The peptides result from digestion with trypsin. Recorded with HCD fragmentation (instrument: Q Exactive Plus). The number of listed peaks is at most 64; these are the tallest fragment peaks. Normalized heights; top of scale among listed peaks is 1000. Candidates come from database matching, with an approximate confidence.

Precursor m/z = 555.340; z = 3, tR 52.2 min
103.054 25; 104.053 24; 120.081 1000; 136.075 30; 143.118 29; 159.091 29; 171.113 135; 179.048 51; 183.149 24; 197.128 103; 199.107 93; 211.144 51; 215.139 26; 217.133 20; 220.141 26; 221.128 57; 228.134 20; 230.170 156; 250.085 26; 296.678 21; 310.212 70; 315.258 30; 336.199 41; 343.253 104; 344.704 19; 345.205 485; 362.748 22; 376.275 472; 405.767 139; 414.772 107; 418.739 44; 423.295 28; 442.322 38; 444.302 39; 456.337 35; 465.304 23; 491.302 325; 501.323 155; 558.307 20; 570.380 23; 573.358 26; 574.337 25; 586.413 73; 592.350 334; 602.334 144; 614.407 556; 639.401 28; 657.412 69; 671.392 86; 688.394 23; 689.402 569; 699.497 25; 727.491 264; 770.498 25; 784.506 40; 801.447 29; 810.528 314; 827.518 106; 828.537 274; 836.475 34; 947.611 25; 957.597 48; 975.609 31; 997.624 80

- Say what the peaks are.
  y1 +K[TMT6plex]: 376.275
y2 +N[Deamidated]: 491.302
y3 +T: 592.350
y3 2+: 296.678
y4 +P: 689.402
y4 2+: 345.205
y5 +F: 836.475
y5 2+: 418.739
b1 +[TMT6plex]-I: 343.253
b2 +T: 444.302
b3 +G: 501.323
b4 +L: 614.407
b5 +I: 727.491
b6 +T: 828.537
b7 +F: 975.609
y3-H2O: 574.337
y4-H2O: 671.392
y4-H2O 2+: 336.199
b6-H2O: 810.528
b7-H2O: 957.597
a1: 315.258
a4: 586.413
a5: 699.497
a7: 947.611
int(GL-CO): 143.118
int(GL): 171.113
int(IT-H2O): 197.128
int(PT): 199.107
int(IT): 215.139
imm(F): 120.081
intact tag: 230.170

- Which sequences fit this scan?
  [TMT6plex]-ITGLITFPTN[Deamidated]K[TMT6plex]
Reliability: 99%